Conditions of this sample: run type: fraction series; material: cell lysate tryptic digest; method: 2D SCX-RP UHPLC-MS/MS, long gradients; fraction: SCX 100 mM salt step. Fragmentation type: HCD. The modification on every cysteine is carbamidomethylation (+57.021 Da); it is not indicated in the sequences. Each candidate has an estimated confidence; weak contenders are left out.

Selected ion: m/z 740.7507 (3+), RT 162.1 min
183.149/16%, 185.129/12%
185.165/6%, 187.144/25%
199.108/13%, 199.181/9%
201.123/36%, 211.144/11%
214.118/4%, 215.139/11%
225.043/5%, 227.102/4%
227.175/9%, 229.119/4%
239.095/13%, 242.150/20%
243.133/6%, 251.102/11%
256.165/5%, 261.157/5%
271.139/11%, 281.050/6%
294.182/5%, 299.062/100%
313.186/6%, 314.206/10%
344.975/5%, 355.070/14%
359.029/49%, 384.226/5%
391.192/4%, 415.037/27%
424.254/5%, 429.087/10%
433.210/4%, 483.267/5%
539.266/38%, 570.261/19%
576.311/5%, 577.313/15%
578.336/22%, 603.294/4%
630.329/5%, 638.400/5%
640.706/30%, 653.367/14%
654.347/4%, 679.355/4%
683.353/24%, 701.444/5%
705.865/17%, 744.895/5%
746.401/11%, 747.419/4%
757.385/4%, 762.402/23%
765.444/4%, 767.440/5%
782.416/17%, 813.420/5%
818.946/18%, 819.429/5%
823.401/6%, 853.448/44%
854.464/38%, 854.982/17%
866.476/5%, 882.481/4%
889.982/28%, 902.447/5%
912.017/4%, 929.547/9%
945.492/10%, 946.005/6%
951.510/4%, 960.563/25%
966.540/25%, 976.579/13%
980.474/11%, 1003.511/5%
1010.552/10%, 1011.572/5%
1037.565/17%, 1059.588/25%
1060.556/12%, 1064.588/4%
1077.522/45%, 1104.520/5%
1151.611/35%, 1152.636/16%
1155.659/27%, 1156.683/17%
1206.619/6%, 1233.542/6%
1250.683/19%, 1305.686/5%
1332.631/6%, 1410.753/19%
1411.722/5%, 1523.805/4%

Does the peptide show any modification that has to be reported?
Nope.

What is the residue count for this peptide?
Number of residues: 20.

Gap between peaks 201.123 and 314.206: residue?
The difference is 113.083, which corresponds to leucine or isoleucine (L/I), residue mass 113.084.

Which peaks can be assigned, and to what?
{"433.210": "y3", "570.261": "y4", "683.353": "y5", "782.416": "y6", "853.448": "y7", "966.540": "y8", "1037.565": "y9", "1151.611": "y10", "576.311": "y10++", "1250.683": "y11", "705.865": "y12++", "1523.805": "y13", "762.402": "y13++", "818.946": "y14++", "854.464": "y15++", "889.982": "y16++", "1010.552": "y18++", "201.123": "b2", "314.206": "b3", "945.492": "y17-NH3++", "424.254": "b4-H2O", "256.165": "int AAL", "271.139": "int QAA", "313.186": "int LQA", "384.226": "int LQAA"}

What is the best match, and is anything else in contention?
SLLQAALLCVNAIAVLHEER (0.99)

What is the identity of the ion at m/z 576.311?
The signal at m/z 576.311 corresponds to y10++, namely the last 10 residues (NAIAVLHEER), charge 2+.

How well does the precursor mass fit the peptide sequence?
Since the calculated m/z is 740.7438, the error works out to +9.3 ppm.